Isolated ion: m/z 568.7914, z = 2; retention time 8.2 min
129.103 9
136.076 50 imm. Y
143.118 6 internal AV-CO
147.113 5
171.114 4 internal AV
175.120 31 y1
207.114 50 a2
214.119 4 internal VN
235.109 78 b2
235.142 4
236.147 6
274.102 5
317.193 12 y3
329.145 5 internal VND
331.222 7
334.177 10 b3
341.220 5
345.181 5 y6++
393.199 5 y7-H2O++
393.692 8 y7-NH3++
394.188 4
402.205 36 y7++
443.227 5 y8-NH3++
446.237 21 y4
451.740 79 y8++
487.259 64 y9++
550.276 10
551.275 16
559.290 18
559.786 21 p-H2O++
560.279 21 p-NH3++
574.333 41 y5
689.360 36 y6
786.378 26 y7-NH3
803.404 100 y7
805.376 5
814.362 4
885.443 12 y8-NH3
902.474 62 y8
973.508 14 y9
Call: YAVNDKEAAR 99%
Modifications: none; Formula: C48H77N15O17; Calculated monoisotopic mass: 1135.5622 Da; Intensity explained: 89%; From protein: Anaerobic glycerol-3-phosphate dehydrogenase, subunit A, truncation (DVU_2673, Q728D0); Location: 53-62; Protein's organism: Nitratidesulfovibrio vulgaris

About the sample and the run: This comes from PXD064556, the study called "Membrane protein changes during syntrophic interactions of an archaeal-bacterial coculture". Species listed for the study: Nitratidesulfovibrio vulgaris str. Hildenborough and Methanococcus maripaludis S2. Conditions of this sample: material: whole cells; medium: CCMA medium, anaerobic, 37 °C; time: stationary phase. Proteins were digested with trypsin. Fragment spectra were generated by HCD and measured on Orbitrap Exploris 480.